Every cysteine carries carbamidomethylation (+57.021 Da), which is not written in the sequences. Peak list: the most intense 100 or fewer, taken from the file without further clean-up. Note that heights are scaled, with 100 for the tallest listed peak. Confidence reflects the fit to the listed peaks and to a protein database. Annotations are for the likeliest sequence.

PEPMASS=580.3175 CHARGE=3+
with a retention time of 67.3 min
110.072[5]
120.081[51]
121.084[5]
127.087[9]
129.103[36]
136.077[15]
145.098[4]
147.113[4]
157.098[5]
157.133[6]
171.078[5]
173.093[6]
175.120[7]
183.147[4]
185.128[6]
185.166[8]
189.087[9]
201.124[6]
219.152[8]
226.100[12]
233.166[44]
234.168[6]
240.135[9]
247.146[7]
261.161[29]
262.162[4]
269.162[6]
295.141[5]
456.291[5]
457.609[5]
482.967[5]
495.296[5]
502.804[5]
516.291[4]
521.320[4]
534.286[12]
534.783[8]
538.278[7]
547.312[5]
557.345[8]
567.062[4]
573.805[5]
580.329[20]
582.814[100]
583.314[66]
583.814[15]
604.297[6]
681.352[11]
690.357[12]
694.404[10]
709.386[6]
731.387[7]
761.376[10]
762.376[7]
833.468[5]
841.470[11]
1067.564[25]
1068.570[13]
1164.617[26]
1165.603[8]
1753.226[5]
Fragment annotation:
| m/z | ion |
|---|---|
| 175.120 | y1 +R |
| 456.291 | y4 +API |
| 557.345 | y5 +T |
| 694.404 | y6 +H |
| 841.470 | y7 +F |
| 1067.564 | y9 +PE |
| 534.286 | y9^2 |
| 1164.617 | y10 +P |
| 582.814 | y10^2 |
| 690.357 | y13^2 +GGT |
| 261.161 | b2 +LF |
| 573.805 | y10-H2O^2 |
| 681.352 | y13-H2O^2 |
| 731.387 | y14-NH3^2 |
| 233.166 | a2 |
| 129.103 | internal VG-CO |
| 145.098 | internal TA-CO |
| 157.098 | internal VG |
| 173.093 | internal TA |
| 219.152 | internal FV-CO |
| 247.146 | internal FV |
| 110.072 | imm H |
| 120.081 | imm F |
| 121.084 | imm F isotope |
| 234.168 | a2 isotope |
| 262.162 | b2 isotope |
| 534.783 | y9^2 isotope |
| 583.314 | y10^2 isotope |
| 583.814 | y10^2 2nd isotope |
| 1068.570 | y9 isotope |
Peptide candidates:
  LFVGGTPPEFHTAPIR (almost certain, 99%)
Modified residues: none
Monoisotopic mass: 1737.9202 Da
Error: +6.0 ppm
Observed mass: 1737.931 Da

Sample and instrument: Species in the dataset: Anolis carolinensis and Pogona vitticeps. Tissue lysed in urea/thiourea/CHAPSO/DTT at 70 °C, homogenized, reduced, alkylated, SP3 bead cleanup, trypsin/LysC digestion, SPE; nano-LC Ultimate 3000 with Orbitrap Exploris 480 and FAIMS. Conditions of this sample: material: back skin. The enzyme used for digestion was trypsin. Fragmentation: HCD; instrument: Orbitrap Exploris 480.